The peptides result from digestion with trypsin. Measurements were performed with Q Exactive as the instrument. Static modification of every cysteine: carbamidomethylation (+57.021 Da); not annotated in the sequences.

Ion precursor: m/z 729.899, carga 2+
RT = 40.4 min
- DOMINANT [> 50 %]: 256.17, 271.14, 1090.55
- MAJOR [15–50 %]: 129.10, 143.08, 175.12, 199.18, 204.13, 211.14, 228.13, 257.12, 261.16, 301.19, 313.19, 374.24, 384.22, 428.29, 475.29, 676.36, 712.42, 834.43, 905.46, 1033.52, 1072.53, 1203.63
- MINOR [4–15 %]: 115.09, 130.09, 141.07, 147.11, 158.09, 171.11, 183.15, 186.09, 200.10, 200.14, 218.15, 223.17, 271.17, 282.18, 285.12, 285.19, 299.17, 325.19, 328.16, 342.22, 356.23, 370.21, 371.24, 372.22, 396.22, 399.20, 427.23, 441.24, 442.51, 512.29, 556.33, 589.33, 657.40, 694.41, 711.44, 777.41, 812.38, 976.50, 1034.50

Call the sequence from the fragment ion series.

For precursor m/z 729.899 and charge 2+: neutral mass 1457.783 Da.

y series (read from the C-terminus; start 19.018, water plus a proton):
y1 147.11: +128.09 = K
y2 204.13: +57.02 = G
y3 261.16: +57.03 = G
y4 374.24: +113.08 = L/I
y5 475.29: +101.05 = T
y6 589.33: +114.04 = N
y7 676.36: +87.03 = S
y8 777.41: +101.05 = T
y9 834.43: +57.02 = G
y10 905.46: +71.03 = A
y11 976.50: +71.04 = A
y12 1033.52: +57.02 = G
y13 1090.55: +57.03 = G
y14 1203.63: +113.08 = L/I
Step from the final y ion to the whole peptide (MH+): 255.16 = a gap that could be R + V

b fragments, read from the N-terminus, starting with one proton (1.007):
b2 143.08: +142.07 = tentatively A + A
b3 256.17: +113.09 = L/I

Reading, N- to C-terminus: {142.07}LLGGAAGTSNTLGGK (unresolved stretches are given as masses). L stands for leucine or isoleucine, which have the same mass.

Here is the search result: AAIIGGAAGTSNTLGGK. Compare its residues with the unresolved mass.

142.07: AA, 142.074 by calculation
The peptide's calculated mass is 1457.784 Da.

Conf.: confident
What each peak is: 115.09 = a2 | 129.10 = y1-H2O | 130.09 = y1-NH3 | 143.08 = b2 | 147.11 = y1 | 171.11 = internal IG | 186.09 = internal GGA | 200.10 = internal GAA | 204.13 = y2 | 228.13 = internal IGG | 256.17 = b3 | 257.12 = internal GGAA | 261.16 = y3 | 299.17 = internal IGGA | 356.23 = y4-H2O | 374.24 = y4 | 475.29 = y5 | 589.33 = y6 | 676.36 = y7 | 777.41 = y8 | 834.43 = y9 | 905.46 = y10 | 976.50 = y11 | 1033.52 = y12 | 1072.53 = y13-H2O | 1090.55 = y13 | 1203.63 = y14